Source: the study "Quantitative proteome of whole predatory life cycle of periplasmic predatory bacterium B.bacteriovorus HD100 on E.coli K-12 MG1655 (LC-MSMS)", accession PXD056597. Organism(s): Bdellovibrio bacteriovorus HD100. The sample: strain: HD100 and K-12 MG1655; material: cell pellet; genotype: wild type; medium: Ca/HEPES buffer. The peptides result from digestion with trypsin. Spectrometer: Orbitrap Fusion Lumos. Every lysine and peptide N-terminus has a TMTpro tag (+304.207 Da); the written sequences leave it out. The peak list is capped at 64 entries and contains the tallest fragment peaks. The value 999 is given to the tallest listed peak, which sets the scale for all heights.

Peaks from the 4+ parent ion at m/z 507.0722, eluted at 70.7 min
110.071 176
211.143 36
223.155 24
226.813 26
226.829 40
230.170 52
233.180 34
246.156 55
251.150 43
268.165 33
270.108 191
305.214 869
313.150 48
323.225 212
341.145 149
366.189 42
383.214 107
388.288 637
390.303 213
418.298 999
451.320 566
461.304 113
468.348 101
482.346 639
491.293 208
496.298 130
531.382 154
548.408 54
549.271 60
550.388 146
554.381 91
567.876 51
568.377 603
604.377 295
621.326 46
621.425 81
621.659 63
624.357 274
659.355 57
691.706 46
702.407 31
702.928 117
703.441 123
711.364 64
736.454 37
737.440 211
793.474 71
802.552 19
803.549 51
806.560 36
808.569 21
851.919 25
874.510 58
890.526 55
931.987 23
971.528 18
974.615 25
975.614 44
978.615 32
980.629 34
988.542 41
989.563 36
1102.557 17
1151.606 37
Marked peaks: 451.32 y1 +K, 550.39 y2 +V, 621.43 y3 +A, 736.45 y4 +D, 793.47 y5 +G, 890.53 y6 +P, 491.29 b1 +W, 604.38 b2 +L, 703.44 b3 +V, 568.38 b4(2+) +K, 702.93 b7(2+) +PGD, 270.11 internal PGD, 341.15 internal PGDA, 702.41 internal KPGD, 305.21 cleaved tag
Top hit: WLVKPGDAVK 0.99
Modifications: only the fixed ones
Chemical formula: C77[13C]21H160N16[15N]6O22
Explained intensity: 39%
Bond coverage: 9 of 9
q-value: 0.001
From protein: Dihydrolipoamide acetyltransferase component of pyruvate dehydrogenase complex (pdhC, Q6MPR6)
Position in protein: 31-40
Protein's organism: Bdellovibrio bacteriovorus
Residues whose order the peaks leave open: none